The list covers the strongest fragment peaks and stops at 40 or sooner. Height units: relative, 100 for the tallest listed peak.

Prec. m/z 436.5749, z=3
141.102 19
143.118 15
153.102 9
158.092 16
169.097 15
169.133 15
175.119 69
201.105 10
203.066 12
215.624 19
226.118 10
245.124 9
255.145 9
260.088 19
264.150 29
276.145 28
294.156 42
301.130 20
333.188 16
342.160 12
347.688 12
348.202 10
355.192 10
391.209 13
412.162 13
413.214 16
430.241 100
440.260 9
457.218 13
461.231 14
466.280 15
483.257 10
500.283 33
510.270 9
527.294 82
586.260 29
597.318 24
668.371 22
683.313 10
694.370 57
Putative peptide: GLPPTAFPSPAPR
Assignment confidence: high, 90%
Calculated monoisotopic mass: 1306.7034 Da
Bonds covered: 3 of 12
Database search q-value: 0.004
Taxon: Equus caballus
Measured neutral mass: 1306.703 Da
Residues whose order the peaks leave open: G1-P8, P10-P12
Fragment matches: 143.118 (a2); 153.102 (b2-H2O); 158.092 (y1-NH3); 175.119 (y1); 255.145 (y2-NH3); 264.150 (y5²⁺); 413.214 (y8-NH3²⁺); 440.260 (y4); 510.270 (y5-NH3); 527.294 (y5)
Probably mixed in: GVHYEPVPPASR (3+), giving 294.156 (b3); 333.188 (y3); 430.241 (y4); 457.218 (b4); 586.260 (b5); 683.313 (b6)

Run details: The biological material was derived from Equus caballus. Protease used: trypsin. The fragments were produced by HCD.